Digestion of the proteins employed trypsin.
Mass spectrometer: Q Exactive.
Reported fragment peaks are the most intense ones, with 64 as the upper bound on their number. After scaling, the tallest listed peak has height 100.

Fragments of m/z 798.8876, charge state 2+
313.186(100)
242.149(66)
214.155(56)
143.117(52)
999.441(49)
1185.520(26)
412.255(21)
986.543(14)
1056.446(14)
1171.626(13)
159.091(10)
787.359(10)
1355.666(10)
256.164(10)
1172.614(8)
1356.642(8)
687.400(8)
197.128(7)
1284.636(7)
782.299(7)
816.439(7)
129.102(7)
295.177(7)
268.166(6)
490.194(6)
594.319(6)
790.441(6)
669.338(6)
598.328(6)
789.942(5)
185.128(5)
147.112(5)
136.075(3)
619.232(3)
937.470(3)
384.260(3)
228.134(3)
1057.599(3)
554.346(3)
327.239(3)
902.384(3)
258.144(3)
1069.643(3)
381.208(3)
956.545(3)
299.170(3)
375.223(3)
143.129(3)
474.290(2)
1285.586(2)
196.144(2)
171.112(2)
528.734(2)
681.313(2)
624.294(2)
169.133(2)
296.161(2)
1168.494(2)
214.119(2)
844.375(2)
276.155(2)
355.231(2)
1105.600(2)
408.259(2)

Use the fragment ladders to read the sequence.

Precursor m/z = 798.8876, charge = 2+, neutral mass = 1595.761 Da.

The y series is read from the C-terminus and starts from water plus a proton (19.018):
y1 147.112: +128.094 = K
y3 381.208: +234.096 = a gap (could be A + Y, or F + S, or H + P, in either order)
y5 624.294: +243.086 = a gap (could be D + Q, or E + N, or G + W, in either order)
y6 787.359: +163.065 = Y
y7 902.384: +115.025 = D
y8 999.441: +97.057 = P
y9 1185.520: +186.079 = W
How far from the last y ion to MH+? 411.25 = an unresolved gap

The b series goes from the N-terminus, and its starting value is a proton (1.007):
b1 171.112: +170.105 = L/I with the terminal +57.02
b2 242.149: +71.037 = A
b3 313.186: +71.037 = A
b4 412.255: +99.069 = V
b5 598.328: +186.073 = W

Sequence with mass gaps: (+57.02)-LAAVWPDY<gap 243.086><gap 234.096>K. L is written for L/I.

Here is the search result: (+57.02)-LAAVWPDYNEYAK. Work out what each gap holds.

- NE: calculated 243.086, observed 243.086
- YA: calculated 234.100, observed 234.096
Peptide mass: 1595.762 Da (calculated).

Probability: 85%
Peaks accounted for: 129.10 [y1-H2O], 136.08 [immonium Y], 143.12 [a1], 147.11 [y1], 159.09 [immonium W], 171.11 [b1], 214.16 [a2], 242.15 [b2], 295.18 [b3-H2O], 313.19 [b3], 381.21 [y3], 384.26 [a4], 412.26 [b4], 490.19 [internal PDYN], 598.33 [b5], 619.23 [internal PDYNE], 624.29 [y5], 782.30 [internal PDYNEY], 787.36 [y6], 902.38 [y7], 999.44 [y8], 1168.49 [y9-NH3], 1185.52 [y9]